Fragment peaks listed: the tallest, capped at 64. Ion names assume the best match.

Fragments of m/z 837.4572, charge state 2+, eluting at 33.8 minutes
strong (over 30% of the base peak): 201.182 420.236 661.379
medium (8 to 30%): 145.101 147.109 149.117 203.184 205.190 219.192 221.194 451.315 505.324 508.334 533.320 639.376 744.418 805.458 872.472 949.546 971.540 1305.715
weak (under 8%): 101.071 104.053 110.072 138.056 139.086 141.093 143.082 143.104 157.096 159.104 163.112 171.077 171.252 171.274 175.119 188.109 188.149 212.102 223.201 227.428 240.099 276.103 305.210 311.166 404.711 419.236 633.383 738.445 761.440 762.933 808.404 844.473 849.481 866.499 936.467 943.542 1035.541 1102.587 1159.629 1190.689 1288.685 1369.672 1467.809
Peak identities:
451.315: y1
508.334: y2
639.376: y3
738.445: y4
866.499: y5
420.236: b1
533.320: b2
661.379: b3
808.404: b4
936.467: b5
1035.541: b6
849.481: y5-NH3
744.418: b4-CH4SO
872.472: b5-CH4SO
971.540: b6-CH4SO
505.324: a2
633.383: a3
805.458: prec-CH4SO^2+
101.071: Q immonium
104.053: M immonium
305.210: whole tag
Sequence: [+304.2054]-DIQM[+15.9949]QVMGK[+304.2054]
Assignment confidence: very high, 99%
Elemental formula: C57[13C]14H124N18[15N]2O21S2
Precursor error: -6.2 ppm
Observed mass: 1672.900 Da
Residues the ladder does not order: none

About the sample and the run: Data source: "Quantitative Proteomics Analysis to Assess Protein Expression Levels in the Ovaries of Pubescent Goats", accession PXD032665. The sample analysed here came from Capra hircus. Recorded for this sample: strain: Anhui white goat; material: ovary; itraq mix: prepubertal and pubertal ovaries. The proteins were cleaved with trypsin. Recorded on Q Exactive HF.